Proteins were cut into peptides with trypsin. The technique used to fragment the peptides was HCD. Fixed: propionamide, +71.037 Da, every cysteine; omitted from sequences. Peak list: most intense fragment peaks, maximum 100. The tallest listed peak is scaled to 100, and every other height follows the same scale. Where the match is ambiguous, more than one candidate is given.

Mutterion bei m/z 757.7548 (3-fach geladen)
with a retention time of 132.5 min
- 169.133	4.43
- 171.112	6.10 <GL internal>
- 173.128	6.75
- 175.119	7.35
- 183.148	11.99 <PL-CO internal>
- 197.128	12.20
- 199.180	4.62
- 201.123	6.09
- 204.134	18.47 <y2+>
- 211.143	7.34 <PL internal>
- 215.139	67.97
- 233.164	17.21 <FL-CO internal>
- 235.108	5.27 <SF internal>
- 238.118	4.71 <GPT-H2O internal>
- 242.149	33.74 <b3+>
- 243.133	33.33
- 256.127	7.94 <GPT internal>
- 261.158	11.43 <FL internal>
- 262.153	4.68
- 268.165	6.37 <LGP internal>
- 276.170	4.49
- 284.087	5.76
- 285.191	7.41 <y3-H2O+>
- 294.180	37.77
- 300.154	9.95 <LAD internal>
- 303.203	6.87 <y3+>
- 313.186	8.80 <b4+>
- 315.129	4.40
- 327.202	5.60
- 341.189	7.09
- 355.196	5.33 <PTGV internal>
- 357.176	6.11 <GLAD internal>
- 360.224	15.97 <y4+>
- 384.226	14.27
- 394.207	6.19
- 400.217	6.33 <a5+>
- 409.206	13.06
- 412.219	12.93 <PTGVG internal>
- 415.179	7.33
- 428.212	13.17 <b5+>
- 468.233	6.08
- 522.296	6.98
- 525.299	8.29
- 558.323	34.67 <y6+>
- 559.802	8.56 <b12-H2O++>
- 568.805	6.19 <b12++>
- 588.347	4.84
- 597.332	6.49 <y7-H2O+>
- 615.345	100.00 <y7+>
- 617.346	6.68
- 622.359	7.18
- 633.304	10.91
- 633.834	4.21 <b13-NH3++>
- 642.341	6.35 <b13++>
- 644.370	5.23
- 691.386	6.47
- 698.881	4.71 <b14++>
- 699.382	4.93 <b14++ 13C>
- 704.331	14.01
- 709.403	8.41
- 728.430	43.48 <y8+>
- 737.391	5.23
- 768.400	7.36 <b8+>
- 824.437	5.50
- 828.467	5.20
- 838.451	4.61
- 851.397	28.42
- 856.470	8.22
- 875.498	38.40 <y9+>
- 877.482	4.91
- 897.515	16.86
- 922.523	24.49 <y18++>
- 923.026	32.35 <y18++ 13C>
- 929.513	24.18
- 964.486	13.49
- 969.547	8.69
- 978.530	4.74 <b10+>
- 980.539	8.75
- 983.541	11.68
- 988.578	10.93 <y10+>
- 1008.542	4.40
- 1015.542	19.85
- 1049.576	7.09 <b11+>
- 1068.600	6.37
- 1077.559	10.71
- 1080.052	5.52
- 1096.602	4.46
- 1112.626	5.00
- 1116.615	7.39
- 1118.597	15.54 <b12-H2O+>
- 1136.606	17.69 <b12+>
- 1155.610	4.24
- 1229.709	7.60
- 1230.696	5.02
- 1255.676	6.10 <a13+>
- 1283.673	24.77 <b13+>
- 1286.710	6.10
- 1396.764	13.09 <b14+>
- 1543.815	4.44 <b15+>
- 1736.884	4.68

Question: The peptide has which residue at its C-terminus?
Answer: The residue is lysine (K).

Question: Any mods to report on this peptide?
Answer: Negative.

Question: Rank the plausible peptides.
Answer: AGLADPSRPLASFLFLGPTGVGK
ID confidence: almost certain

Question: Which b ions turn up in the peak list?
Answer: b3, b4, b5, b8, b10, b11, b12, b13, b14 and b15.

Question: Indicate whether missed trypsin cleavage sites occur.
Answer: No, none.

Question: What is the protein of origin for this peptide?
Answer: Clp R domain-containing protein (PANT1444_LOCUS12026, A0A6T7S552, Phaeocystis antarctica), residues 240 to 262.